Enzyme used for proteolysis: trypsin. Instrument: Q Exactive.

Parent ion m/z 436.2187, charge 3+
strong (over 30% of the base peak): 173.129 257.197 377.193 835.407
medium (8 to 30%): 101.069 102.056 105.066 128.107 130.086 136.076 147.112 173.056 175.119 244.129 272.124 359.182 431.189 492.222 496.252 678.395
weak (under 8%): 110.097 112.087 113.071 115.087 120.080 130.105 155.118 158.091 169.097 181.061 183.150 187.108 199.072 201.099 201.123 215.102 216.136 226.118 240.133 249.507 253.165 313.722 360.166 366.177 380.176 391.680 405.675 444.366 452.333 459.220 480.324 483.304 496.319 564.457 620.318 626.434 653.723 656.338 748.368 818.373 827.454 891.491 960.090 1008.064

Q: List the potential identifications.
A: {"TVDGVSQKDW(+15.99)R": "90%"}

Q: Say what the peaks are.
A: {"R-NH3 immonium": 112.087, "y1-NH3": 158.091, "int VS-H2O": 169.097, "int DG": 173.056, "a2": 173.129, "y1": 175.119, "int VS": 187.108, "b2": 201.123, "int VD": 215.102, "int KD-CO": 216.136, "int KD": 244.129, "int VDG": 272.124, "y2-H2O": 359.182, "y2-NH3": 360.166, "y5-NH3 2+": 366.177, "y2": 377.193, "int SQKD": 459.220, "y3": 492.222, "y8 2+": 496.252, "y4": 620.318, "y5": 748.368, "y6-NH3": 818.373, "y6": 835.407}

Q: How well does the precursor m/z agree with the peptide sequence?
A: Using the theoretical m/z of 436.2177, one obtains an error of +2.2 ppm.